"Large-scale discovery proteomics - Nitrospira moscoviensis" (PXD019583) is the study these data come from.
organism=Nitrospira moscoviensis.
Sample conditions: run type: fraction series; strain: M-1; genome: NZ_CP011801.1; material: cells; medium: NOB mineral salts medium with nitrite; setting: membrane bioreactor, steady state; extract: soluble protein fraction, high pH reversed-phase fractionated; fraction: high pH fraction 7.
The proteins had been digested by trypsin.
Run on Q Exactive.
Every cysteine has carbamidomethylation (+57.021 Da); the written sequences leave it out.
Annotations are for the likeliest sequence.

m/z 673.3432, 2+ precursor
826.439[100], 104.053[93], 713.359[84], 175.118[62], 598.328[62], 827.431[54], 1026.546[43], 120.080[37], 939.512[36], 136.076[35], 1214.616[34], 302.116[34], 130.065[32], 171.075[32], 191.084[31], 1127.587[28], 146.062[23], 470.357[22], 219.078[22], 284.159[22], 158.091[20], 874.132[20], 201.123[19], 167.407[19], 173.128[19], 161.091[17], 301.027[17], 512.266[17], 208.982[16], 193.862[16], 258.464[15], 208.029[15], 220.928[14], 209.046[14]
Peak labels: {"175.118": "y1", "598.328": "y4", "713.359": "y5", "826.439": "y6", "939.512": "y7", "1026.546": "y8", "1127.587": "y9", "1214.616": "y10", "219.078": "b2", "158.091": "y1-NH3", "302.116": "b3-H2O", "191.084": "a2", "173.128": "internal SI-CO", "201.123": "internal SI", "104.053": "Imm-M", "120.080": "Imm-F", "136.076": "Imm-Y"}
Peptide call: MSTSIIDYIFR
Match confidence: confident
Other contenders: -
PTMs: none
Mass error: -2.2 ppm
Intensity explained: 67%
Cleavages seen: 8 of 10
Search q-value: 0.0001
Protein: Vitamin B12-dependent ribonucleotide reductase (nrdJ, A0A0K2GCN6)
Organism: Nitrospira moscoviensis
Observed mass: 1344.672 Da
Residues whose order the peaks leave open: Y8-F10